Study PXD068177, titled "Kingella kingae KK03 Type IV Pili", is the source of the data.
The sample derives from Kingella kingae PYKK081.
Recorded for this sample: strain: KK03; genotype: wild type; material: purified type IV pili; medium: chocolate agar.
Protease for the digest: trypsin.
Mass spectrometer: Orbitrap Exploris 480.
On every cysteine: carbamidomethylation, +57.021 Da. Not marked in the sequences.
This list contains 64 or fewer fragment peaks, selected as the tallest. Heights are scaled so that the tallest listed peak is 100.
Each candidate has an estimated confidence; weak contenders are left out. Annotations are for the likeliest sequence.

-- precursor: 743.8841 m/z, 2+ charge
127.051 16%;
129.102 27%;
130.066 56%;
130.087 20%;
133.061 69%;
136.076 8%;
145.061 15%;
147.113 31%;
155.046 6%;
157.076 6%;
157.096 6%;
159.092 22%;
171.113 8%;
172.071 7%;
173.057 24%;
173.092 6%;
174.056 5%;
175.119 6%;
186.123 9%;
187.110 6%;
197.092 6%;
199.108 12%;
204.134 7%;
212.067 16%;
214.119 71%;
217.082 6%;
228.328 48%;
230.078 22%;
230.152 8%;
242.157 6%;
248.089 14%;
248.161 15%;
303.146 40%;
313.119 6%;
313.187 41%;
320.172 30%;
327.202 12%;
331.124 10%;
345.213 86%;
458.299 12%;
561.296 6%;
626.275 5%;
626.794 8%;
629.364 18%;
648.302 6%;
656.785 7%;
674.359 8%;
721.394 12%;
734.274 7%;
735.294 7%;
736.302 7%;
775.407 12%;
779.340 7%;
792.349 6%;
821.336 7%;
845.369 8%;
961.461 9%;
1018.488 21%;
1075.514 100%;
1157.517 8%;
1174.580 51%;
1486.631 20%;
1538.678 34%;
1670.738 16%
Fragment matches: y1 175.12; y7 674.36; y8 775.41; y10 961.46; y11 1018.49; y12 1075.51; y13 1174.58; b2 214.12; b3 313.19; b2-17 197.09; a2 186.12; internal GGG 172.07
First choice: VNVVGGGETGQSGAVR
Probability: 99%
PTMs: none
Chemical formula: C60H103N21O23
Calculated mass: 1485.7536 Da
Matched intensity: 28%
From protein: Small ribosomal subunit protein uS9 (rpsI, A0AAX2J209)
Organism: Kingella kingae
Measured neutral mass: 1485.754 Da
Residues whose order the peaks leave open: V1-N2, G7-E8, G10-V15